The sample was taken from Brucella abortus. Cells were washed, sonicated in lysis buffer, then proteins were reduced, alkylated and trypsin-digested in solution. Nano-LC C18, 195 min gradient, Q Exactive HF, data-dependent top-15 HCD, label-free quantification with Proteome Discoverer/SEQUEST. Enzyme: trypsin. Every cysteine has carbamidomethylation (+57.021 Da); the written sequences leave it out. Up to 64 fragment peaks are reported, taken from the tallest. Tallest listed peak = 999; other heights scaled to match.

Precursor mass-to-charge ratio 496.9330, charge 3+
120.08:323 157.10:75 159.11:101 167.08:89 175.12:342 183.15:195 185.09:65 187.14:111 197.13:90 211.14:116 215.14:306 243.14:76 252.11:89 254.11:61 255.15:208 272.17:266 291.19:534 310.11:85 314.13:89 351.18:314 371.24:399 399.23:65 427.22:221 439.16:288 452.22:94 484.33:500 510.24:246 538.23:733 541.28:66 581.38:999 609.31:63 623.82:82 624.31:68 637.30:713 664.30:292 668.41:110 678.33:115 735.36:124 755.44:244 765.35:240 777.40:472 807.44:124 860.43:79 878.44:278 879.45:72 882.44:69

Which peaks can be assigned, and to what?
y1 175.12 | y2 272.17 | y3 371.24 | y4 484.33 | y5 581.38 | y5++ 291.19 | y6 668.41 | y7 755.44 | b3 310.11 | b4 439.16 | b5 538.23 | b6 637.30 | b12++ 609.31 | y2-NH3 255.15 | int. PS-CO 157.10 | int. PS-H2O 167.08 | int. PL-CO 183.15 | int. PS 185.09 | int. VP 197.13 | int. PL 211.14

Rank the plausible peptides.
N[+0.9840]GHEVVPSSPLVPR (prob. 98%)